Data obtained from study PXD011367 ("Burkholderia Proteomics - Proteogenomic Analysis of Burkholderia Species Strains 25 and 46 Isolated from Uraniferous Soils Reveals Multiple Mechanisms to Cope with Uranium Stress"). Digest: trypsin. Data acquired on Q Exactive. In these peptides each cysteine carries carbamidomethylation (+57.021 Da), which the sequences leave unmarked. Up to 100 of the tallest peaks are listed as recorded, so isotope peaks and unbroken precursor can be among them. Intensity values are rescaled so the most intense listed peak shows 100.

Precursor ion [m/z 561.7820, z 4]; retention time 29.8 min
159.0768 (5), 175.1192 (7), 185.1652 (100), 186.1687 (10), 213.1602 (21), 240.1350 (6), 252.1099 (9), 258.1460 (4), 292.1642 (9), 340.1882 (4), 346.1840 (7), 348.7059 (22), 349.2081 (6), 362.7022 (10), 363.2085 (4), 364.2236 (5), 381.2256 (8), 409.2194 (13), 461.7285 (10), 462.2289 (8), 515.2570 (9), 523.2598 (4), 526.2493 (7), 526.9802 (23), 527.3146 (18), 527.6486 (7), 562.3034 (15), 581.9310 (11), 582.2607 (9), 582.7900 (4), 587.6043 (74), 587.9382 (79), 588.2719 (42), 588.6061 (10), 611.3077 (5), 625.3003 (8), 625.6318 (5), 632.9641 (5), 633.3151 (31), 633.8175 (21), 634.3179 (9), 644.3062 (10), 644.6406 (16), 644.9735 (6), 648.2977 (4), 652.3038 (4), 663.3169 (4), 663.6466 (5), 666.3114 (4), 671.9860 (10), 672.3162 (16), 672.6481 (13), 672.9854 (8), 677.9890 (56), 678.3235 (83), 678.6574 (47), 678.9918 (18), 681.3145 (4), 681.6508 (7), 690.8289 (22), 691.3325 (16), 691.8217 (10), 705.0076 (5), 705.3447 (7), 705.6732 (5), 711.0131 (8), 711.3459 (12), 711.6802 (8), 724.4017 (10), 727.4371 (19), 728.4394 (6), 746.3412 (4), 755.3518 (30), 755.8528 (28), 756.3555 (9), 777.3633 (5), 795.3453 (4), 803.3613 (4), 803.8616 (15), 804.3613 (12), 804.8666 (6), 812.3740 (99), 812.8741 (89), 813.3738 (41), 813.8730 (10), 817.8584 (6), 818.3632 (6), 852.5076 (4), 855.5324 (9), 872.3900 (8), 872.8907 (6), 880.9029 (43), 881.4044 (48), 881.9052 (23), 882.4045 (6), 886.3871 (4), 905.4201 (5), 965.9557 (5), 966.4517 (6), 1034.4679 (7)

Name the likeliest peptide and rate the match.
LVTGIHNEDTIEQYRENGR 99%

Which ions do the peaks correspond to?
| m/z | ion |
|---|---|
| 175.1192 | y1 +R |
| 346.1840 | y3 +NG |
| 461.7285 | y7^2 |
| 526.2493 | y8^2 +E |
| 582.7900 | y9^2 +I |
| 633.3151 | y10^2 +T |
| 690.8289 | y11^2 +D |
| 755.3518 | y12^2 +E |
| 812.3740 | y13^2 +N |
| 880.9029 | y14^2 +H |
| 587.6043 | y14^3 |
| 625.3003 | y15^3 +I |
| 965.9557 | y16^2 +G |
| 644.3062 | y16^3 |
| 677.9890 | y17^3 +T |
| 711.0131 | y18^3 +V |
| 213.1602 | b2 +LV |
| 777.3633 | y6-NH3 |
| 905.4201 | y7-NH3 |
| 1034.4679 | y8-NH3 |
| 746.3412 | y12-H2O^2 |
| 803.3613 | y13-H2O^2 |
| 803.8616 | y13-NH3^2 |
| 872.3900 | y14-NH3^2 |
| 185.1652 | a2 |
| 159.0768 | int(TG) |
| 240.1350 | int(VTG-H2O) |
| 252.1099 | int(HN) |
| 258.1460 | int(VTG) |
| 409.2194 | int(TGIH) |
| 186.1687 | a2 M+1 |
| 462.2289 | y7^2 M+1 |
| 587.9382 | y14^3 M+1 |
| 588.2719 | y14^3 M+2 |
| 588.6061 | y14^3 M+3 |
| 625.6318 | y15^3 M+1 |
| 633.8175 | y10^2 M+1 |
| 634.3179 | y10^2 M+2 |
| 644.6406 | y16^3 M+1 |
| 644.9735 | y16^3 M+2 |
| 678.3235 | y17^3 M+1 |
| 678.6574 | y17^3 M+2 |
| 678.9918 | y17^3 M+3 |
| 691.3325 | y11^2 M+1 |
| 711.3459 | y18^3 M+1 |
| 711.6802 | y18^3 M+2 |
| 755.8528 | y12^2 M+1 |
| 756.3555 | y12^2 M+2 |
| 804.3613 | y13-NH3^2 M+1 |
| 804.8666 | y13-NH3^2 M+2 |
| 812.8741 | y13^2 M+1 |
| 813.3738 | y13^2 M+2 |
| 813.8730 | y13^2 M+3 |
| 872.8907 | y14-NH3^2 M+1 |
| 881.4044 | y14^2 M+1 |
| 881.9052 | y14^2 M+2 |
| 882.4045 | y14^2 M+3 |
| 966.4517 | y16^2 M+1 |

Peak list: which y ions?
y1, y3, y7, y8, y9, y10, y11, y12, y13, y14, y15, y16, y17 and y18.

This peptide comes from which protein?
Argininosuccinate synthase (argG, A0AA88Z341, Burkholderia cepacia), residues 307 to 325 (shared; other genes: 1).